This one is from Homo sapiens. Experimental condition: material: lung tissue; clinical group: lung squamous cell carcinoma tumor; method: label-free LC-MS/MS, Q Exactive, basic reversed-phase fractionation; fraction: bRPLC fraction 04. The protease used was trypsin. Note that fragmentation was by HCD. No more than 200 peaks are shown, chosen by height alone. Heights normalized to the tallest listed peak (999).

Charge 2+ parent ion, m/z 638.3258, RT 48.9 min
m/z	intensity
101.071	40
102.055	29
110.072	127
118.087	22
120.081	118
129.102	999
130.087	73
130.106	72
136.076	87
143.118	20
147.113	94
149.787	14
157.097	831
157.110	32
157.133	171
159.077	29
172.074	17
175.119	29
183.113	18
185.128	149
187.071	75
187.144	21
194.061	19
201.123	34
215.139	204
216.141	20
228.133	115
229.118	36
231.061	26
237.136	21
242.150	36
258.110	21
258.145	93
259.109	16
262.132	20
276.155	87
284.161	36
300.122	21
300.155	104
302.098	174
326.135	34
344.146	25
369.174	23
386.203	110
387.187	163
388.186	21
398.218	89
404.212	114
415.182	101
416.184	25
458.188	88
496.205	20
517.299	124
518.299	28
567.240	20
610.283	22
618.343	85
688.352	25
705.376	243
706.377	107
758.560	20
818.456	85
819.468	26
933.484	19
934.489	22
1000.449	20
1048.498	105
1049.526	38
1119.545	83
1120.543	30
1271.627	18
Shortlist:
1) [+43.0058]-LADDLSTLQEK: 99%
Monoisotopic mass: 1274.6354 Da
Precursor mass error: +1.3 ppm
Share of listed intensity explained: 77%
Protein: Nuclear mitotic apparatus protein 1 (NUMA1, Q14980)
Residues: 898-908
Protein's organism: Homo sapiens
Order taken from the database: none
What each peak is:
- y1, 147.113
- y2, 276.155
- y3, 404.212
- y4, 517.299
- y5, 618.343
- y6, 705.376
- y7, 818.456
- y8, 933.484
- y9, 1048.498
- y10, 1119.545
- b1, 157.097
- b2, 228.133
- b4, 458.188
- y1-NH3, 130.087
- y2-H2O, 258.145
- y3-H2O, 386.203
- y3-NH3, 387.187
- y6-NH3, 688.352
- a1, 129.102
- internal AD-CO, 159.077
- internal LS-H2O, 183.113
- internal AD, 187.071
- internal TL-CO, 187.144
- internal LS, 201.123
- internal TL, 215.139
- internal DL, 229.118
- internal DD, 231.061
- internal LQ, 242.150
- internal QE, 258.110
- internal ADD, 302.098
- internal DDL, 344.146
- internal ADDL, 415.182
- immonium Q, 101.071
- immonium E, 102.055
- a1 iso1, 130.106
- internal TL iso1, 216.141
- internal ADDL iso1, 416.184
- y4 iso1, 518.299
- y6 iso1, 706.377
- y8 iso1, 934.489
- y10 iso1, 1120.543